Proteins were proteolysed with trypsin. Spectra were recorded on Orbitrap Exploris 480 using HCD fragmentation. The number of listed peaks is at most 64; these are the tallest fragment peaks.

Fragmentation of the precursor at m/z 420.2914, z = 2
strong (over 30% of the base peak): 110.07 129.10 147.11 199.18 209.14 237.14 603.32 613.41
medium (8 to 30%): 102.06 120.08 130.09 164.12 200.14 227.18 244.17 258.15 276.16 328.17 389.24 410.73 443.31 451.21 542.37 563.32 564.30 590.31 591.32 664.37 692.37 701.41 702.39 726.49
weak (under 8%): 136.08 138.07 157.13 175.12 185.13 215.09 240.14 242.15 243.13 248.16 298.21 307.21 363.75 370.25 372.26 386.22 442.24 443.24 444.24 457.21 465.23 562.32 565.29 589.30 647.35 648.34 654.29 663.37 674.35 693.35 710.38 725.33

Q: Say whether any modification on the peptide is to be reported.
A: No, none to report.

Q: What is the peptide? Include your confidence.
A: LLAVAKPK (0.99)

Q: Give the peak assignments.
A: 147.11 = y1; 244.17 = y2; 372.26 = y3; 542.37 = y5; 613.41 = y6; 307.21 = y6++; 726.49 = y7; 363.75 = y7++; 227.18 = b2; 298.21 = b3; 129.10 = y1-H2O; 130.09 = y1-NH3; 199.18 = a2; 242.15 = int. AVA; 370.25 = int. AVAK

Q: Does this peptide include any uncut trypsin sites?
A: Missed sites: 0.

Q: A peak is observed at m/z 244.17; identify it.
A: m/z: 244.17 | Ion: y2 | Description: the last 2 residues (PK), charge 1+

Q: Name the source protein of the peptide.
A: Probable membrane transporter protein (DVU_2958, Q726Z8, Nitratidesulfovibrio vulgaris), residues 301 to 308.

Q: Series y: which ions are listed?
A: y1, y2, y3, y5, y6 and y7.